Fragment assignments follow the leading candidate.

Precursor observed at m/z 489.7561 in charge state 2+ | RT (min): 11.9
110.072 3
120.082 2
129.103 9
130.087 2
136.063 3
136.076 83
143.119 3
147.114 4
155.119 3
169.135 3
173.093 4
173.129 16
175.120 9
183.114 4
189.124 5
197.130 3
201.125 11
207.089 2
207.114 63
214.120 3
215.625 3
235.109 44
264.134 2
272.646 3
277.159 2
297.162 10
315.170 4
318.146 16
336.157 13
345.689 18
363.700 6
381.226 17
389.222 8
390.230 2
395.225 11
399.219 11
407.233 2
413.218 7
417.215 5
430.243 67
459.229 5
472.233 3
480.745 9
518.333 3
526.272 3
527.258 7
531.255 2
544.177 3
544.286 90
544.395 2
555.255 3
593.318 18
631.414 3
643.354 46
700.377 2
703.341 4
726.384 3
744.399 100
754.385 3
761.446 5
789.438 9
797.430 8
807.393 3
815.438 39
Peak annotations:
m/z 175.120: y1
m/z 430.243: y4
m/z 215.625: y4 2+
m/z 544.286: y5
m/z 272.646: y5 2+
m/z 643.354: y6
m/z 744.399: y7
m/z 815.438: y8
m/z 235.109: b2
m/z 336.157: b3
m/z 413.218: y4-NH3
m/z 526.272: y5-H2O
m/z 527.258: y5-NH3
m/z 264.134: y5-NH3 2+
m/z 363.700: y7-H2O 2+
m/z 797.430: y8-H2O
m/z 399.219: y8-H2O 2+
m/z 318.146: b3-H2O
m/z 417.215: b4-H2O
m/z 531.255: b5-H2O
m/z 207.114: a2
m/z 173.093: int. AT
m/z 173.129: int. TV-CO
m/z 183.114: int. TV-H2O
m/z 201.125: int. TV
m/z 214.120: int. VN
m/z 315.170: int. TVN
m/z 136.076: imm. Y
Best match: YATVNPASR [0.99]
Theoretical neutral mass: 977.4930 Da | Explained intensity: 78% | Backbone bonds with an ion: 6 of 8 | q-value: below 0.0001 | Observed mass: 977.498 Da | Residues the ladder does not order: P6-S8

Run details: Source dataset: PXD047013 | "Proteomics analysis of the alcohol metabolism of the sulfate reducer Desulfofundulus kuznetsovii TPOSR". The sample is from Desulfofundulus sp. TPOSR. The sample: strain: TPOSR (DSM 110707); genome: GCF_011393055.1; material: cells; treatment: lactate (20 mM) as electron donor; time: mid-exponential phase. Enzyme: trypsin. The peptide ions were fragmented by HCD; the mass spectrometer was Orbitrap Exploris 480.